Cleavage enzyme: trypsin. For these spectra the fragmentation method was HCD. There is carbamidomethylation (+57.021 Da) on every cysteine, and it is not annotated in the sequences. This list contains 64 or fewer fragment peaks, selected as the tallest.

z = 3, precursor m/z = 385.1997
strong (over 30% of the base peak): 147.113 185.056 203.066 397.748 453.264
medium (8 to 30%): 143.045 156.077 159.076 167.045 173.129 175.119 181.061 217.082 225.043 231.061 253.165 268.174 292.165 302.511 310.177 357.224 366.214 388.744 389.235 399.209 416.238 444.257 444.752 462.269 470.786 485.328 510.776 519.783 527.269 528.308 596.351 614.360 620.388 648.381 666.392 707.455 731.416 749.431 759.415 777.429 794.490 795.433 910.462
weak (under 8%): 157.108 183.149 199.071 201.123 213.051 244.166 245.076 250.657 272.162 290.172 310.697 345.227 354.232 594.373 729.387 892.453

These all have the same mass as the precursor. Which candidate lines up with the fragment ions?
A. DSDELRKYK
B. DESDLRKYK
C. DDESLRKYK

DDESLRKYK, option C. Per candidate, the matched b and y ions number 7 for A, 7 for B and 10 for C.

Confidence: 99%
Peaks accounted for: y1 = 147.113; a2 = 203.066; b2-H2O = 213.051; b2 = 231.061; y2-H2O = 292.165; y2 = 310.177; y5^2 = 354.232; int SLR = 357.224; y6-H2O^2 = 388.744; y6-NH3^2 = 389.235; y6^2 = 397.748; y7-H2O^2 = 453.264; y7^2 = 462.269; y8-H2O^2 = 510.776; y8^2 = 519.783; y4 = 594.373; y5 = 707.455; y6 = 794.490